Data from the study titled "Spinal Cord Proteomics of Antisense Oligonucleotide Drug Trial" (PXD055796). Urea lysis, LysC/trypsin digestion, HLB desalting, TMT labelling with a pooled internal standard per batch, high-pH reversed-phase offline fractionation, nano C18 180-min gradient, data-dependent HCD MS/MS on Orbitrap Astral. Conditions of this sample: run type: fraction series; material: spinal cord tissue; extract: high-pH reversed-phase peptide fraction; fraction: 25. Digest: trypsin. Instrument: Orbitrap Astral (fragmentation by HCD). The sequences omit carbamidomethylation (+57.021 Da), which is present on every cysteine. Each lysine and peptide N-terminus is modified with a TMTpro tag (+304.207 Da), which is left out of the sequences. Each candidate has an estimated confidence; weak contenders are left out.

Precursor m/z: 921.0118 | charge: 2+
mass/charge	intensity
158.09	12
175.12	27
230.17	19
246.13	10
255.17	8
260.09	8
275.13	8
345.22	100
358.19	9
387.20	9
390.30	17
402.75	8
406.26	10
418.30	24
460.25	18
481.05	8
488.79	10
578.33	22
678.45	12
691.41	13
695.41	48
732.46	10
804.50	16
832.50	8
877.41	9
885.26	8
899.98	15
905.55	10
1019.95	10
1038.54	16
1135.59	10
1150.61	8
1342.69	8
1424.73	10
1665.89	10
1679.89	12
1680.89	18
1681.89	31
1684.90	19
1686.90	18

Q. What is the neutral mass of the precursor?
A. Applying (m/z − 1.00728) × 2 yields 1840.009 Da.

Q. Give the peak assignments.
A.
- 175.12: y1 +R
- 345.22: y3 +GI
- 460.25: y4 +D
- 1150.61: y10
- 418.30: b1 +L
- 578.33: b2 +C
- 691.41: b3 +L
- 804.50: b4 +I
- 158.09: y1-17
- 390.30: a1

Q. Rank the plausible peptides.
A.
1. LCLISTFLEDGIR, high, 99%

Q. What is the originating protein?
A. Surfeit locus protein 4 (SURF4, O15260), residues 31 to 43.

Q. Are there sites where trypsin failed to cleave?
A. Zero missed sites.

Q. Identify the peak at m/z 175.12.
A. What appears at m/z 175.12 is y1, namely the last residue (R), charge 1+.

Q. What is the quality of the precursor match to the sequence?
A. Against the calculated m/z of 921.0117, the error is +0.1 ppm.